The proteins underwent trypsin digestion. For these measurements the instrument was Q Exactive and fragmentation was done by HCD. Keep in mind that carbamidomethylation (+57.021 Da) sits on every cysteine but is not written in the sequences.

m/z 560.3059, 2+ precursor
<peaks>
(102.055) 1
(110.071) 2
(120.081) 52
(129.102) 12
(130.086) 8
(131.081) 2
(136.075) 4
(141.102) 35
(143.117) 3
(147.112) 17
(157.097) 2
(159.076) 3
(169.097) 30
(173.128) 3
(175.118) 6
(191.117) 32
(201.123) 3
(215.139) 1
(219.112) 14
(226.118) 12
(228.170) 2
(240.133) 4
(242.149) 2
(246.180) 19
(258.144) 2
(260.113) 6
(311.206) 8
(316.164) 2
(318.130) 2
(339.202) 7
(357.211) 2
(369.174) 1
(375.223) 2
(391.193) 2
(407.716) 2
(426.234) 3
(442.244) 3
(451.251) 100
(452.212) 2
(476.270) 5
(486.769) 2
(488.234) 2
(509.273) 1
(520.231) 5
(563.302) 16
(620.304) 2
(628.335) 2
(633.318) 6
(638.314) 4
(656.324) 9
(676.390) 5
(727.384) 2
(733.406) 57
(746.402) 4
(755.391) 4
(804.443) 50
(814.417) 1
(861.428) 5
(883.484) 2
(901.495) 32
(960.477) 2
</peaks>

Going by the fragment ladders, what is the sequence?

For the precursor at m/z 560.3059 in charge state 2+, the neutral mass is 1118.597 Da.

y-ion series, C-terminus onward, starting at 19.018 (water plus a proton):
y1 147.112: +128.094 = K
y2 246.180: +99.068 = V
y3 375.223: +129.043 = E
y4 476.270: +101.047 = T
y5 563.302: +87.032 = S
y6 676.390: +113.088 = L/I
y7 733.406: +57.016 = G
y8 804.443: +71.037 = A
y9 901.495: +97.052 = P
Going from the last y ion to the whole peptide (MH+): 218.11 = a gap consistent with A + F

Reading from the N-terminal end, the b series starts at a proton (1.007):
b2 219.112: +218.105 = a gap consistent with A + F
b3 316.164: +97.052 = P

Together the steps give [gap 218.105]PAGLSTEVK, with each open stretch written as its mass. L = Leu or Ile.

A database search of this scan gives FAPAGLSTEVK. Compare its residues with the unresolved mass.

- FA: calculated 218.106, observed 218.105
Whole peptide: calculated 1118.597 Da, measured 1118.597.

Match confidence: 99%
Peak annotations: 451.251: y9²⁺ | 733.406: y7 | 120.081: imm. F | 804.443: y8 | 141.102: internal AP-CO | 191.117: a2 | 901.495: y9 | 169.097: internal AP | 246.180: y2 | 147.112: y1 | 563.302: y5 | 219.112: b2 | 226.118: internal PAG | 129.102: y1-H2O | 130.086: y1-NH3 | 339.202: internal PAGL | 476.270: y4 | 676.390: y6 | 240.133: internal APA | 201.123: internal LS | 426.234: internal PAGLS | 173.128: internal LS-CO | 442.244: y9-H2O²⁺ | 883.484: y9-H2O | 375.223: y3 | 316.164: b3 | 318.130: internal STE | 357.211: y3-H2O | 242.149: internal AGL | 486.769: y10²⁺ | 228.170: y2-H2O | 258.144: internal GLS | 102.055: imm. E